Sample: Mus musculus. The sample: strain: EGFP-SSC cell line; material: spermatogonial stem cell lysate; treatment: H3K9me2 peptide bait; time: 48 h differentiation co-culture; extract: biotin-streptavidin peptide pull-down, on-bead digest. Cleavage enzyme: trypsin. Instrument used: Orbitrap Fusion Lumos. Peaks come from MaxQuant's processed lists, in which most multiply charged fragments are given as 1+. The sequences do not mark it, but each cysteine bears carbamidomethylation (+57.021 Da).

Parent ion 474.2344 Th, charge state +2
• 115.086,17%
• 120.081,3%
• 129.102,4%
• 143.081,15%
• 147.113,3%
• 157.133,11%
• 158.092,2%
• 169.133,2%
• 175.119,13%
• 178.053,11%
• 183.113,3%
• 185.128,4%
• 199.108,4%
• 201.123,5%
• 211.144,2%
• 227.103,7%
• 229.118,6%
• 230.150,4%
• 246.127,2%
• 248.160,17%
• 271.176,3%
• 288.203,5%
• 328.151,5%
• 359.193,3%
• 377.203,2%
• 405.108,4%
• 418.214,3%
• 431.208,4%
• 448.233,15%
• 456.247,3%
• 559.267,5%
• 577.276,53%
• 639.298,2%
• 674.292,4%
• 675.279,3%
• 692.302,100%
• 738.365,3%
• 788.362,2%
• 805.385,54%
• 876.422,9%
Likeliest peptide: AALDECLR 0.99
Modified residues: only the fixed ones
Chemical formula: C38H66N12O14S
Precursor mass error: +0.0 ppm
Intensity explained: 80%
Bonds covered: 7 of 7
Protein: Ribosomal RNA processing protein 1 homolog B (Rrp1b, Q91YK2)
Species: Mus musculus
Order not shown by the fragments: none
Fragment assignments:
115.086,a2
143.081,b2
157.133,internal AL-CO
158.092,y1-NH3
175.119,y1
185.128,internal AL
201.123,internal LD-CO
229.118,internal LD
271.176,y2-NH3
288.203,y2
405.108,internal DEC
431.208,y3-NH3
448.233,y3
559.267,y4-H2O
577.276,y4
674.292,y5-H2O
675.279,y5-NH3
692.302,y5
788.362,y6-NH3
805.385,y6
876.422,y7